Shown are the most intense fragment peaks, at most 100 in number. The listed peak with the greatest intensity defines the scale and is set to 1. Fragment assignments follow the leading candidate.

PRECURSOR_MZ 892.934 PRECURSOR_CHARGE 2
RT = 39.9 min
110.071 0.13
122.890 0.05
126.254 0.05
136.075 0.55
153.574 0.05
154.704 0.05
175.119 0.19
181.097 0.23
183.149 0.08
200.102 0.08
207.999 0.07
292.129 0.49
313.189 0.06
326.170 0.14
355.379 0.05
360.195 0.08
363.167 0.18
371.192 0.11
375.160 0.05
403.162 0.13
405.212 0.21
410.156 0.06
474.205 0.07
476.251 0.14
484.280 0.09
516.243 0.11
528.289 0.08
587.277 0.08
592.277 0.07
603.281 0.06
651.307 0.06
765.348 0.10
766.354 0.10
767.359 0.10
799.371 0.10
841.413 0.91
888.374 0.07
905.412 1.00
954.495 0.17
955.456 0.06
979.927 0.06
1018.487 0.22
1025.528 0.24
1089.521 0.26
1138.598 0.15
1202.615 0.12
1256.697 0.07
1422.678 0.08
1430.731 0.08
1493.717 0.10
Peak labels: y1 (175.119); y5 (592.277); y8 (905.412); y9 (1018.487); y10 (1089.521); y11 (1202.615); y13 (1422.678); y14 (1493.717); b2 (292.129); b3 (363.167); b7 (767.359); y8-NH3 (888.374); y9-CH4SO (954.495); y10-CH4SO (1025.528); b4-NH3 (403.162); int. QA (200.102); int. AGYL (405.212); imm Y (136.075)
Sequence: YQAGYLAIPSEAAM[Oxidation]QR (99%)
Modifications: oxidation on M14 | Elemental formula: C78H121N21O25S | Theoretical neutral mass: 1783.8563 Da | Bond coverage: 8 of 15 | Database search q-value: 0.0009 | Precursor neutral mass: 1783.853 Da | Stretches of unproven order: Y1-Q2, G4-Y5, P9-E11, A12-Q15

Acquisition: The digesting enzyme was trypsin. How were the spectra acquired? On Q Exactive, using HCD.